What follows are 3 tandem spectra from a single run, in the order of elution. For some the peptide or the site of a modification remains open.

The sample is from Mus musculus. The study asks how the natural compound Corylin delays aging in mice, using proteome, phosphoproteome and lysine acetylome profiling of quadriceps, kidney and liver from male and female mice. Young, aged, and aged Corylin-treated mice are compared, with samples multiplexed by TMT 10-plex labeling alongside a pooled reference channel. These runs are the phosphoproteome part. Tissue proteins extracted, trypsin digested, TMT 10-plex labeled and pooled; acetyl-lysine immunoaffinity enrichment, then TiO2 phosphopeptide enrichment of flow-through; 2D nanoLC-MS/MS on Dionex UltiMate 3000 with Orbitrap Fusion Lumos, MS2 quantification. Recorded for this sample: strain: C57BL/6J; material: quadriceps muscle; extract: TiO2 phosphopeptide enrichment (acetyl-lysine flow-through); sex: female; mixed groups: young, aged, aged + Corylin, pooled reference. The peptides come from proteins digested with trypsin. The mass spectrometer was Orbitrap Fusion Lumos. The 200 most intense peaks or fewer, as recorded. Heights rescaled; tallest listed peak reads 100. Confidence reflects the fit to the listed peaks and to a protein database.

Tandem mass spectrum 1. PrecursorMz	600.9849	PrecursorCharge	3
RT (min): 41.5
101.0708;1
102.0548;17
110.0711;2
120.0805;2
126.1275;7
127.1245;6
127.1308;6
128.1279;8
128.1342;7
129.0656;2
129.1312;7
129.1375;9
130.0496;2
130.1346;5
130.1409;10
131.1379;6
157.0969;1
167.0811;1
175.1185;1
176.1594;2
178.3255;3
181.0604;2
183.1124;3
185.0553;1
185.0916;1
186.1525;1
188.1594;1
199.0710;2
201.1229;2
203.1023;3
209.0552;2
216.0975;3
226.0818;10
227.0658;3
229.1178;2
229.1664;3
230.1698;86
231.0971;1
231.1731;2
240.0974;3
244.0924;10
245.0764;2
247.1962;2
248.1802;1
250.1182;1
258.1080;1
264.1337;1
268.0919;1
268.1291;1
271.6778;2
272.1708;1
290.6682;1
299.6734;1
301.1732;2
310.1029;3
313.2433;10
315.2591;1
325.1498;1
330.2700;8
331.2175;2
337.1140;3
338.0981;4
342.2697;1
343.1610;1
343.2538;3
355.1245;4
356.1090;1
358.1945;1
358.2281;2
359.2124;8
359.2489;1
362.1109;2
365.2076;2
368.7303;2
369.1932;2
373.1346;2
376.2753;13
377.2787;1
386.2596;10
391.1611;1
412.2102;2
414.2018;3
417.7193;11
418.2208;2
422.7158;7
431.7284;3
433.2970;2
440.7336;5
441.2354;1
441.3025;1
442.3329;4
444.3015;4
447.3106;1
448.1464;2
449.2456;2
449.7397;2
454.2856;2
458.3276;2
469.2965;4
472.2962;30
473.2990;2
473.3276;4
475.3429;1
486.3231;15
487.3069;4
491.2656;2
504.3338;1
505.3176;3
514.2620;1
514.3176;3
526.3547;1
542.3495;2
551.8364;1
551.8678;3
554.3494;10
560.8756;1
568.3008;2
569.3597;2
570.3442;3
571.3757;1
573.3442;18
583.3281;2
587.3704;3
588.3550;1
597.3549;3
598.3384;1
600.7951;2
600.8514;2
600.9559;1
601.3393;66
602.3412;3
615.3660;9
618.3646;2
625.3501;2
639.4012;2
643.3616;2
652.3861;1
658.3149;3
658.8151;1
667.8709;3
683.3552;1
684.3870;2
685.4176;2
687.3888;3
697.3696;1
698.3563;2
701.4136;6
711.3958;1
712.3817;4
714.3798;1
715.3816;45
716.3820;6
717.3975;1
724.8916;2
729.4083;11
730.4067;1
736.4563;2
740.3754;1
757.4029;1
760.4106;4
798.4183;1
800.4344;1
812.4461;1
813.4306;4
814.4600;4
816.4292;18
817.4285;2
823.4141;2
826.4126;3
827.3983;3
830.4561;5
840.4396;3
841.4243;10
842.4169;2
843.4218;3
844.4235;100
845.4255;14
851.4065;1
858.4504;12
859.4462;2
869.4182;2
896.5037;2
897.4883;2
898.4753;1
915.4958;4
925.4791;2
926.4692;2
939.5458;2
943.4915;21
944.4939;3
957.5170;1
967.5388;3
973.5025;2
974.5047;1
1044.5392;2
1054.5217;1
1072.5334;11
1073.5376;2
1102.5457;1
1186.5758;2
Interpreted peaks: 376.2753 = y1 +K(tmt); 504.3338 = y2 +Q; 615.3660 = y3 +E(-h2o); 729.4083 = y4 +N; 365.2076 = y4++; 858.4504 = y5 +E; 957.5170 = y6 +V; 359.2124 = b1 +(tmt)-E; 472.2962 = b2 +L; 715.3816 = b4 +EN; 844.4235 = b5 +E; 943.4915 = b6 +V; 1072.5334 = b7 +E; 1186.5758 = b8 +N; 359.2489 = y1-NH3; 486.3231 = y2-H2O; 487.3069 = y2-NH3; 597.3549 = y3-H2O; 598.3384 = y3-NH3; 299.6734 = y3-NH3++; 711.3958 = y4-H2O; 712.3817 = y4-NH3; 840.4396 = y5-H2O; 841.4243 = y5-NH3; 454.2856 = b2-H2O; 583.3281 = b3-H2O; 697.3696 = b4-H2O; 698.3563 = b4-NH3; 826.4126 = b5-H2O; 827.3983 = b5-NH3; 925.4791 = b6-H2O; 926.4692 = b6-NH3; 1054.5217 = b7-H2O; 331.2175 = a1; 444.3015 = a2; 573.3442 = a3; 687.3888 = a4; 816.4292 = a5; 915.4958 = a6; 1044.5392 = a7; 201.1229 = internal-EV-CO; 216.0975 = internal-EN-CO; 226.0818 = internal-NE(-h2o); 229.1178 = internal-EV; 240.0974 = internal-E(-h2o)Q; 244.0924 = internal-EN; 325.1498 = internal-NEV-H2O; 337.1140 = internal-ENE(-h2o)-H2O; 343.1610 = internal-NEV; 355.1245 = internal-ENE(-h2o); 373.1346 = internal-ENE; 101.0708 = immonium Q; 102.0548 = immonium E; 230.1698 = intact tag; 126.1275 = tag reporter; 127.1245 = tag reporter; 127.1308 = tag reporter; 128.1279 = tag reporter; 128.1342 = tag reporter; 129.1312 = tag reporter; 129.1375 = tag reporter; 130.1346 = tag reporter; 130.1409 = tag reporter; 131.1379 = tag reporter; 231.1731 = intact tag isotope; 377.2787 = y1 isotope; 473.2990 = b2 isotope; 716.3820 = b4 isotope; 730.4067 = y4 isotope; 817.4285 = a5 isotope; 845.4255 = b5 isotope; 859.4462 = y5 isotope; 944.4939 = b6 isotope; 1073.5376 = b7 isotope
Possible peptides:
  (tmt)-ELENEVENE(-h2o)QK(tmt), 35%

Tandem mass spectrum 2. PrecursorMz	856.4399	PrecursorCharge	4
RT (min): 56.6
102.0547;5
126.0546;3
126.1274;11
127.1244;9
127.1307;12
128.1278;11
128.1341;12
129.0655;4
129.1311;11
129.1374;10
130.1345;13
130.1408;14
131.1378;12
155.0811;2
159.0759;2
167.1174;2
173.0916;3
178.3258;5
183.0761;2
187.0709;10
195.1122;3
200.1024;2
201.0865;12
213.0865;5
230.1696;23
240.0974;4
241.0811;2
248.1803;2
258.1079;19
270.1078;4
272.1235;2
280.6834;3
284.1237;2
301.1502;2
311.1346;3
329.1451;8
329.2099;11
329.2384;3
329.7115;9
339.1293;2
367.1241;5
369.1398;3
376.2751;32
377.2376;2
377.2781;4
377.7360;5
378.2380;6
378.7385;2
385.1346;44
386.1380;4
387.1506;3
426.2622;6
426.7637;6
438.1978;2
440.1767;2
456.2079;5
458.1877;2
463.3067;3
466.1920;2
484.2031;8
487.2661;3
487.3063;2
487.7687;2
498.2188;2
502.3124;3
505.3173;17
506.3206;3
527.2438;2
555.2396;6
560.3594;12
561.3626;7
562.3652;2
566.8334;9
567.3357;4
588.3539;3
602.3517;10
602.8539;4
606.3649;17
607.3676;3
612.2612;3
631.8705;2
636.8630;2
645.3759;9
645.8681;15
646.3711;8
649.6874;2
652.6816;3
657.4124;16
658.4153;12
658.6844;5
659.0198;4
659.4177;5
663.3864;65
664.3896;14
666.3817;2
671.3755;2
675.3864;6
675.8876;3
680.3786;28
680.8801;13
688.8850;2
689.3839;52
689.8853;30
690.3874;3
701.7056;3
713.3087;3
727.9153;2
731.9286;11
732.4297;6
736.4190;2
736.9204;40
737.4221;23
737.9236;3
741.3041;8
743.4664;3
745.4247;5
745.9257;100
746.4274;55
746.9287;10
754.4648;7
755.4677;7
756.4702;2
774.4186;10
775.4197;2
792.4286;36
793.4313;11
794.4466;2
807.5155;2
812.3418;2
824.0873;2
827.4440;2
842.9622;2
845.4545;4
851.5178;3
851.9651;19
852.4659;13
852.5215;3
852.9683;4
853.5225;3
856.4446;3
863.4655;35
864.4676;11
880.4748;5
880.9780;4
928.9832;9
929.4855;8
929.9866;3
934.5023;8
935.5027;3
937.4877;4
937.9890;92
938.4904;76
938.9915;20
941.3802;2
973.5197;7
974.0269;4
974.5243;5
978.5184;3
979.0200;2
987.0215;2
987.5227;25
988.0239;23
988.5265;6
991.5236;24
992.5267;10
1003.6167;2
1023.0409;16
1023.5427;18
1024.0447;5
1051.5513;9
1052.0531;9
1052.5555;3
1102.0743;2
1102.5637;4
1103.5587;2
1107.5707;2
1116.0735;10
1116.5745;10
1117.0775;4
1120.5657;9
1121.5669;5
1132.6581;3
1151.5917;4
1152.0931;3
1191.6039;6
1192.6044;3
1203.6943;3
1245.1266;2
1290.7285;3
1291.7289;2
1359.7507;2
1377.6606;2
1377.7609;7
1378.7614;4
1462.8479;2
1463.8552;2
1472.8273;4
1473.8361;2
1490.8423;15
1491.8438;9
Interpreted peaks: 376.2751 = y1 +K(tmt); 505.3173 = y2 +E; 606.3649 = y3 +T; 663.3864 = y4 +G; 792.4286 = y5 +E; 863.4655 = y6 +A; 934.5023 = y7 +A; 991.5236 = y8 +G; 1120.5657 = y9 +E; 1191.6039 = y10 +A; 1377.6606 = y12 +GE; 329.2384 = b1 +(tmt)-V; 1003.6167 = b5; 502.3124 = b5++; 1132.6581 = b6 +E; 566.8334 = b6++; 1203.6943 = b7 +A; 602.3517 = b7++; 1290.7285 = b8 +S; 645.8681 = b8++; 1377.7609 = b9 +S; 689.3839 = b9++; 1490.8423 = b10 +L; 745.9257 = b10++; 794.4466 = b11++ +P; 851.9651 = b12++ +N(deam); 880.4748 = b13++ +G; 937.9890 = b14++ +D; 987.5227 = b15++ +V; 1023.0409 = b16++ +A; 1051.5513 = b17++ +G; 1116.0735 = b18++ +E; 1151.5917 = b19++ +A; 487.3063 = y2-H2O; 588.3539 = y3-H2O; 645.3759 = y4-H2O; 774.4186 = y5-H2O; 845.4545 = y6-H2O; 973.5197 = y8-H2O; 1102.5637 = y9-H2O; 636.8630 = b8-H2O++; 1359.7507 = b9-H2O; 680.3786 = b9-H2O++; 1472.8273 = b10-H2O; 736.9204 = b10-H2O++; 842.9622 = b12-H2O++; 928.9832 = b14-H2O++; 978.5184 = b15-H2O++; 1107.5707 = b18-NH3++; 1462.8479 = a10; 129.0655 = internal-AG; 159.0759 = internal-AS; 173.0916 = internal-EA-CO; 183.0761 = internal-EA-H2O; 187.0709 = internal-GE; 200.1024 = internal-GAA; 201.0865 = internal-EA; 213.0865 = internal-PN(deam); 240.0974 = internal-AGE-H2O; 258.1079 = internal-AGE; 270.1078 = internal-PN(deam)G; 272.1235 = internal-GDV; 329.1451 = internal-AGEA; 385.1346 = internal-PN(deam)GD; 387.1506 = internal-N(deam)GDV; 484.2031 = internal-PN(deam)GDV; 555.2396 = internal-PN(deam)GDVA; 675.3864 = internal-TK(tmt)SE; 102.0547 = immonium E; 230.1696 = intact tag; 126.1274 = tag reporter; 127.1244 = tag reporter; 127.1307 = tag reporter; 128.1278 = tag reporter; 128.1341 = tag reporter; 129.1311 = tag reporter; 129.1374 = tag reporter; 130.1345 = tag reporter; 130.1408 = tag reporter; 131.1378 = tag reporter; 377.2781 = y1 isotope; 386.1380 = internal-PN(deam)GD isotope; 506.3206 = y2 isotope; 567.3357 = b6++ isotope; 602.8539 = b7++ isotope; 607.3676 = y3 isotope; 646.3711 = b8++ isotope; 664.3896 = y4 isotope; 680.8801 = b9-H2O++ isotope; 689.8853 = b9++ isotope; 690.3874 = b9++ 2nd isotope; 737.4221 = b10-H2O++ isotope; 737.9236 = b10-H2O++ 2nd isotope; 746.4274 = b10++ isotope; 746.9287 = b10++ 2nd isotope; 775.4197 = y5-H2O isotope; 793.4313 = y5 isotope; 852.4659 = b12++ isotope; 852.9683 = b12++ 2nd isotope; 864.4676 = y6 isotope; 880.9780 = b13++ isotope; 929.4855 = b14-H2O++ isotope; 929.9866 = b14-H2O++ 2nd isotope; 935.5027 = y7 isotope; 938.4904 = b14++ isotope; 938.9915 = b14++ 2nd isotope; 974.5243 = y8-H2O isotope; 979.0200 = b15-H2O++ isotope; 988.0239 = b15++ isotope; 988.5265 = b15++ 2nd isotope; 992.5267 = y8 isotope; 1023.5427 = b16++ isotope; 1024.0447 = b16++ 2nd isotope; 1052.0531 = b17++ isotope; 1052.5555 = b17++ 2nd isotope; 1103.5587 = y9-H2O isotope; 1116.5745 = b18++ isotope; 1117.0775 = b18++ 2nd isotope; 1121.5669 = y9 isotope; 1152.0931 = b19++ isotope; 1192.6044 = y10 isotope; 1291.7289 = b8 isotope; 1378.7614 = b9 isotope; 1463.8552 = a10 isotope; 1473.8361 = b10-H2O isotope; 1491.8438 = b10 isotope
Possible peptides:
  (tmt)-VTK(tmt)SEEASSLPN(deam)GDVAGEAEGAAEGTEK(tmt) with an M+1 precursor, 90%
Chemical formula: C135[13C]12H240N33[15N]3O56 | Share of listed intensity explained: 84% | Residues the ladder does not order: T2-E5

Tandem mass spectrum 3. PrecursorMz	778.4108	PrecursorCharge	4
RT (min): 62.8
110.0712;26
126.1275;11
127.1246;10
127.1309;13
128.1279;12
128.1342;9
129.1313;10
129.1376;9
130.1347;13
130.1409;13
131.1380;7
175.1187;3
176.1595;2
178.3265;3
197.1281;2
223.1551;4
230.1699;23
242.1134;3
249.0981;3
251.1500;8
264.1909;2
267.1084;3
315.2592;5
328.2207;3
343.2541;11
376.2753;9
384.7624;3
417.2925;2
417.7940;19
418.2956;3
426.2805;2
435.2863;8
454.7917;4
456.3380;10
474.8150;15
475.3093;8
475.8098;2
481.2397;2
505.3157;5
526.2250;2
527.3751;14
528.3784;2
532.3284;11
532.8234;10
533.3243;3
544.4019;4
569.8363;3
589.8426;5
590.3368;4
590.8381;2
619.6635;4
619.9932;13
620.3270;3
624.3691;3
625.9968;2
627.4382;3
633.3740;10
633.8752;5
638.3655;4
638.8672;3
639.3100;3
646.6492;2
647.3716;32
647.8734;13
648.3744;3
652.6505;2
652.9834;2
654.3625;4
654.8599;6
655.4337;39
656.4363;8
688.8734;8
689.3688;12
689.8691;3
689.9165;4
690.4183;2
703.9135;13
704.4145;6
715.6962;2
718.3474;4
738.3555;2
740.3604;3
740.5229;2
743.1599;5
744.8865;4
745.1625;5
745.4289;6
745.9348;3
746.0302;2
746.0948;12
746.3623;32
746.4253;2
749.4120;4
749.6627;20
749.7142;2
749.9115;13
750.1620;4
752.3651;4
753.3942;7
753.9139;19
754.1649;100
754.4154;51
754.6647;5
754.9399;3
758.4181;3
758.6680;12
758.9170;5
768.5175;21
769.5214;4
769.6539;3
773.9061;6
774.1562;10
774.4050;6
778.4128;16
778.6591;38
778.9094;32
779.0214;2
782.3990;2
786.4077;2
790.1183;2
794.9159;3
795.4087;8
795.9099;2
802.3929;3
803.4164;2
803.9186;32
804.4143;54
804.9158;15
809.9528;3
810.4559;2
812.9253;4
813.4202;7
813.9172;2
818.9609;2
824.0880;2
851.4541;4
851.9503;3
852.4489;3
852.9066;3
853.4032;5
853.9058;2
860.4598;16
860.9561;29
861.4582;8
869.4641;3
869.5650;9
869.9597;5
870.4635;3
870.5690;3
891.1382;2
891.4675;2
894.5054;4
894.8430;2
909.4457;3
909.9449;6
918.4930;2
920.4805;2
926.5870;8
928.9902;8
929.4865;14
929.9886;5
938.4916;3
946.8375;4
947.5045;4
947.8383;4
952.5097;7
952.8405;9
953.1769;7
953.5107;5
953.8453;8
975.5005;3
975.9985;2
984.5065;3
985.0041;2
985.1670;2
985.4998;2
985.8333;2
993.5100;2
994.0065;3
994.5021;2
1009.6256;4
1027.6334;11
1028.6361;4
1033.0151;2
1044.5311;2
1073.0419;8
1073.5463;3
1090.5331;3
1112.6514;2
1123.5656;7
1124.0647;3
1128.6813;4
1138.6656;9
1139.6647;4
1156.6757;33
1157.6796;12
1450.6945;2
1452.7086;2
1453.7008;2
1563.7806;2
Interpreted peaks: 376.2753 = y1 +K(tmt); 417.7940 = y3++ +TK(tmt); 474.8150 = y4++ +N; 532.3284 = y5++ +D; 589.8426 = y6++ +N(deam); 654.3625 = y7++ +E; 852.9066 = y10++ +TES(ph); 909.4457 = y11++ +L; 343.2541 = b1 +(tmt)-I; 456.3380 = b2 +L; 527.3751 = b3 +A; 655.4337 = b4 +Q; 768.5175 = b5 +I; 869.5650 = b6 +T; 926.5870 = b7 +G; 1027.6334 = b8 +T; 1156.6757 = b9 +E; 647.3716 = b10++ +H; 703.9135 = b11++ +L; 818.9609 = b13++ +TE; 688.8734 = y8-H3PO4++; 753.3942 = y9-H3PO4++; 803.9186 = y10-H3PO4++; 860.4598 = y11-H3PO4++; 928.9902 = y12-H3PO4++; 993.5100 = y13-H3PO4++; 1009.6256 = b8-H2O; 1138.6656 = b9-H2O; 638.3655 = b10-H2O++; 745.4289 = b12-H2O++; 809.9528 = b13-H2O++; 975.5005 = b16-H3PO4++; 1033.0151 = b17-H3PO4++; 315.2592 = a1; 627.4382 = a4; 740.5229 = a5; 1128.6813 = a9; 753.9139 = parent-H3PO4++++; 773.9061 = parent-H2O++++; 774.1562 = parent-NH3++++; 778.4128 = parent++++; 223.1551 = internal-HL-CO; 249.0981 = internal-EH-H2O; 251.1500 = internal-HL; 267.1084 = internal-EH; 481.2397 = internal-TEHL; 110.0712 = immonium H; 230.1699 = intact tag; 126.1275 = tag reporter; 127.1246 = tag reporter; 127.1309 = tag reporter; 128.1279 = tag reporter; 128.1342 = tag reporter; 129.1313 = tag reporter; 129.1376 = tag reporter; 130.1347 = tag reporter; 130.1409 = tag reporter; 131.1380 = tag reporter; 418.2956 = y3++ isotope; 528.3784 = b3 isotope; 638.8672 = b10-H2O++ isotope; 647.8734 = b10++ isotope; 648.3744 = b10++ 2nd isotope; 654.8599 = y7++ isotope; 656.4363 = b4 isotope; 689.3688 = y8-H3PO4++ isotope; 689.8691 = y8-H3PO4++ 2nd isotope; 704.4145 = b11++ isotope; 745.9348 = b12-H2O++ isotope; 769.5214 = b5 isotope; 774.4050 = parent-NH3++++ isotope; 778.6591 = parent++++ isotope; 778.9094 = parent++++ 2nd isotope; 804.4143 = y10-H3PO4++ isotope; 804.9158 = y10-H3PO4++ 2nd isotope; 810.4559 = b13-H2O++ isotope; 853.4032 = y10++ isotope; 853.9058 = y10++ 2nd isotope; 860.9561 = y11-H3PO4++ isotope; 861.4582 = y11-H3PO4++ 2nd isotope; 870.5690 = b6 isotope; 909.9449 = y11++ isotope; 929.4865 = y12-H3PO4++ isotope; 929.9886 = y12-H3PO4++ 2nd isotope; 975.9985 = b16-H3PO4++ isotope; 994.0065 = y13-H3PO4++ isotope; 994.5021 = y13-H3PO4++ 2nd isotope; 1028.6361 = b8 isotope; 1139.6647 = b9-H2O isotope; 1157.6796 = b9 isotope
Possible peptides:
  (tmt)-ILAQITGTEHLTES(ph)EN(deam)DNTK(tmt)K(tmt), 70%
  (tmt)-ILAQITGTEHLTES(ph)ENDN(deam)TK(tmt)K(tmt), 20%